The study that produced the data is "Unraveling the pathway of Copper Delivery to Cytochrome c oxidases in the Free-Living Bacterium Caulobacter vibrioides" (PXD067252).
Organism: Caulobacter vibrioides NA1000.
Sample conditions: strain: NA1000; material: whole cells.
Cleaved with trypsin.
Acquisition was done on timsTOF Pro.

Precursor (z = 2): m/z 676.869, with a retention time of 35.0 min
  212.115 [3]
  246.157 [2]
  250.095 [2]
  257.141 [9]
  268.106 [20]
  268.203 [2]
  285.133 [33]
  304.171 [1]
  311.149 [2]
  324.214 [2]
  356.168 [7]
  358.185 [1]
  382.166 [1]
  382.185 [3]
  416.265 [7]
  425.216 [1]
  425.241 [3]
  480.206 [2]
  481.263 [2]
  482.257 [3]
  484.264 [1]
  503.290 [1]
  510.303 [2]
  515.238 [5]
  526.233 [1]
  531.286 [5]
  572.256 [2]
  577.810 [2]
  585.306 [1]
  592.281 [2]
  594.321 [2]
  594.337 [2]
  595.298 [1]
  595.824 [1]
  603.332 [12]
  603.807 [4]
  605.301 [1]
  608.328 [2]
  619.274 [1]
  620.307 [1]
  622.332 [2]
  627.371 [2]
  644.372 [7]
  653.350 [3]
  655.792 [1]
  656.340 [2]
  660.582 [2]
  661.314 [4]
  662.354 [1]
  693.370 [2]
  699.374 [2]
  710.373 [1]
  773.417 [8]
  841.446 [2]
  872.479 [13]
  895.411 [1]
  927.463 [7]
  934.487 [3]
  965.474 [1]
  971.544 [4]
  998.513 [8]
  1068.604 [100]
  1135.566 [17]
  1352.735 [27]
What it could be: {"FHPVVEIDGIAR": 0.99}
PTMs: none
Chemical formula: C62H97N17O17
Calculated mass: 1351.7248 Da
Backbone bonds with an ion: 9 of 11
Protein: NAD-specific glutamate dehydrogenase GdhZ (gdhZ, A0A0H3C571)
Protein positions: 120-131
Organism: Caulobacter vibrioides
Observed mass: 1351.723 Da
Explained peaks:
246.157 y2
416.265 y4
531.286 y5
644.372 y6
773.417 y7
872.479 y8
971.544 y9
1068.604 y10
603.332 y11^2
285.133 b2
382.185 b3
481.263 b4
594.337 y11-H2O^2
257.141 a2
1352.735 p
425.241 PVVE internal
653.350 PVVEID internal